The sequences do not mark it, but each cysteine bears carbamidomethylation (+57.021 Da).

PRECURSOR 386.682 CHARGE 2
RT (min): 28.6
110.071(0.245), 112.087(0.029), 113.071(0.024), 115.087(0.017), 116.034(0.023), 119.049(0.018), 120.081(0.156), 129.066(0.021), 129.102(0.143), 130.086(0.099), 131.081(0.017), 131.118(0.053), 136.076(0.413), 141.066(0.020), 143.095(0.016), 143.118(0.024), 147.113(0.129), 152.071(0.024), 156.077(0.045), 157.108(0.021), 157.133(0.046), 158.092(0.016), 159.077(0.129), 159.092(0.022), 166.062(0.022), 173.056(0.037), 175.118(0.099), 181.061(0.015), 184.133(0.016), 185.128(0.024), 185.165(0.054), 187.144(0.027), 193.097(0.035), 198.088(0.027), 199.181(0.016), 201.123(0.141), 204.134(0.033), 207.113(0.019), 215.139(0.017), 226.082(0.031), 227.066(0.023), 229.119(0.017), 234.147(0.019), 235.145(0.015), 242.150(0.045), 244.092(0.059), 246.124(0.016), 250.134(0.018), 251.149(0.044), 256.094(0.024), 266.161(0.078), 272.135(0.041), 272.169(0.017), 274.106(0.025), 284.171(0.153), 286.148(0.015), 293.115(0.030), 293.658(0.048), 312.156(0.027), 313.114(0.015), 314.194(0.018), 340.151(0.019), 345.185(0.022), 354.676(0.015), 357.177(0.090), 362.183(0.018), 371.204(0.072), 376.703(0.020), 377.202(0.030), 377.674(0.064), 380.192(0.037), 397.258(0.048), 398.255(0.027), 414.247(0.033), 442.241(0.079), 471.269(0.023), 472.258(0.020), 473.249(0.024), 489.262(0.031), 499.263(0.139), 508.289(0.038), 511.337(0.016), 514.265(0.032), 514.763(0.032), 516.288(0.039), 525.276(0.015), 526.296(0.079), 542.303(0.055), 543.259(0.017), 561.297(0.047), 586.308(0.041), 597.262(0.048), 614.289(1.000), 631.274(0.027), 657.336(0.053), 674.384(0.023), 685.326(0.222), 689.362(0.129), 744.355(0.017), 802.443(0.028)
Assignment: DGGAEAPR
Confidence: fair
Competing matches: DGPAEQR, speculative
More than one sequence is compatible with the scan.
Precursor neutral mass: 771.349 Da
Ions assigned, taking the likeliest candidate:
175.118	y1
377.674	p-H2O^2+
657.336	y7
173.056	b2
112.087	imm. R-NH3
157.108	y1-H2O
472.258	y4
272.169	y2
158.092	y1-NH3
525.276	y5-H2O

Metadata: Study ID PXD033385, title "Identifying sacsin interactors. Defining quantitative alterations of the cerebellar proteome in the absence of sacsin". Species in the dataset: Homo sapiens and Mus musculus. Sample conditions: strain: C57BL/6; material: cerebellum; genotype: Sacs knockout; extract: whole tissue lysate (8 M urea); method: Orbitrap Exploris 480. The enzyme used for digestion was trypsin. Spectra were acquired by HCD fragmentation.